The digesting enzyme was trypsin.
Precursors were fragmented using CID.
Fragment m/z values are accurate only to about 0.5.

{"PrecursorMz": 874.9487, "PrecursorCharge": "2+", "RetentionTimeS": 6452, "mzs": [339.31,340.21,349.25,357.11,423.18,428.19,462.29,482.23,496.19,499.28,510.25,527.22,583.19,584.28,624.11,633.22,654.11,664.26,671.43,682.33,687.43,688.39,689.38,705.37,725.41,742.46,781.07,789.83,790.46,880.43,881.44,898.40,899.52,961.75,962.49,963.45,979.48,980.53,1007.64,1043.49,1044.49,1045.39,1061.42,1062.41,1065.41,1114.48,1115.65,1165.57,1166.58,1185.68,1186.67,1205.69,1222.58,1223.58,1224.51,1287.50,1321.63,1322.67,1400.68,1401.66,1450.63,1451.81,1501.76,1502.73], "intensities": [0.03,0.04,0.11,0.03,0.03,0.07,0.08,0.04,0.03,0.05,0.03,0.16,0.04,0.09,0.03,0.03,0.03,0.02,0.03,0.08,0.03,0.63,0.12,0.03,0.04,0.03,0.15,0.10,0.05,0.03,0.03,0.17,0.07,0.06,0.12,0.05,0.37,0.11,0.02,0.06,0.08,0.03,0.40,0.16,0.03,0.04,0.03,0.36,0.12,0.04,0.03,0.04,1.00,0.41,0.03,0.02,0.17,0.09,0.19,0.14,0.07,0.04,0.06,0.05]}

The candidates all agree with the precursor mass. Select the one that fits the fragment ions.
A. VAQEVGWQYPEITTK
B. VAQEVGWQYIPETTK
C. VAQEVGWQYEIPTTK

A

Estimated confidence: 99%
Identified fragments: {"349.25": "y3", "428.19": "b4", "462.29": "y4", "499.28": "a5", "510.25": "b5-NH3", "527.22": "b5", "583.19": "y9 2+", "584.28": "b6", "671.43": "y6-NH3", "688.39": "y6", "689.38": "y6 isotope", "781.07": "y13-H2O 2+", "789.83": "y13 2+", "880.43": "b8-H2O", "881.44": "b8-NH3", "898.40": "b8", "899.52": "b8 isotope", "962.49": "y8-NH3", "963.45": "y8-NH3 isotope", "979.48": "y8", "980.53": "y8 isotope", "1043.49": "b9-H2O", "1044.49": "b9-NH3", "1045.39": "b9-NH3 isotope", "1061.42": "b9", "1062.41": "b9 isotope", "1165.57": "y9", "1166.58": "y9 isotope", "1222.58": "y10", "1223.58": "y10 isotope", "1287.50": "b11", "1321.63": "y11", "1322.67": "y11 isotope", "1400.68": "b12", "1401.66": "b12 isotope", "1450.63": "y12", "1451.81": "y12 isotope", "1501.76": "b13", "1502.73": "b13 isotope"}